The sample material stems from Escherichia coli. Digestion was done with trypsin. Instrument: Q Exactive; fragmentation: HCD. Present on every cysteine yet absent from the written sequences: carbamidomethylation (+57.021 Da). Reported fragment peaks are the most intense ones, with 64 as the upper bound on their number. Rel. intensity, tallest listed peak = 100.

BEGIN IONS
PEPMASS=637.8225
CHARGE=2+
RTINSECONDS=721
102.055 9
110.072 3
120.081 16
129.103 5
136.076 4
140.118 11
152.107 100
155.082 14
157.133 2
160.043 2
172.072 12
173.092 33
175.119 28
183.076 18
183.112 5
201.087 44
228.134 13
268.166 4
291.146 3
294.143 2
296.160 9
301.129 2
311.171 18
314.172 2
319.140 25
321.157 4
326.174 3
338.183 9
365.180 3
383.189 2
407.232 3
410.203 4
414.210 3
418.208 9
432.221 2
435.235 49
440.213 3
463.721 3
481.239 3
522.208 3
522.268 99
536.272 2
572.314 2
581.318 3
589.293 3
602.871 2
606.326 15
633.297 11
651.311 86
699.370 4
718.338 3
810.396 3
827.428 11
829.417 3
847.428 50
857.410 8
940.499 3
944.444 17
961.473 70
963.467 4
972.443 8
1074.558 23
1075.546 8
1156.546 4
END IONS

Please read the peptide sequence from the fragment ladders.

The precursor has m/z 637.8225 and charge 2+, which gives a neutral mass of 1273.630 Da.

The y-ion series, read from the C-terminus, with a start of 19.018 (water plus a proton):
y1 175.119: +156.101 = R
y2 338.183: +163.064 = Y
y3 435.235: +97.052 = P
y4 522.268: +87.033 = S
y5 651.311: +129.043 = E
y 847.428: +196.117 = a gap that may be P + V (this step gives no order)
y 961.473: +114.045 = N
y 1074.558: +113.085 = L/I
Difference between MH+ and the last y ion: 200.08 = a gap that may be A + E (this step gives no order)

The b series is read from the N-terminus and starts from a proton (1.007):
b2 201.087: +200.080 = a gap that may be A + E (this step gives no order)
b3 314.172: +113.085 = L/I

Together the steps give <gap 200.080>LN<gap 196.117>ESPYR, with each open stretch written as its mass. I and L are not distinguished.

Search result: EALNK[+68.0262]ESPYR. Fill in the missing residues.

200.080 Da is EA, whose residues add up to 200.080.
196.117 Da is K[+68.0262], whose residues add up to 196.121.
Calculated mass 1273.630 Da; observed 1273.630 Da.

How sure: very strong
Fragment annotation:
175.119  y1
338.183  y2
435.235  y3
522.268  y4
651.311  y5
847.428  y6
961.473  y7
481.239  y7^2+
1074.558  y8
201.087  b2
314.172  b3
321.157  y2-17
418.208  y3-17
633.297  y5-18
829.417  y6-18
944.444  y7-17
183.076  b2-18
296.160  b3-18
410.203  b4-18
606.326  b5-18
102.055  a1
173.092  a2
228.134  int LN
311.171  int NK[+68.0262]
326.174  int K[+68.0262]E
440.213  int NK[+68.0262]E
136.076  imm Y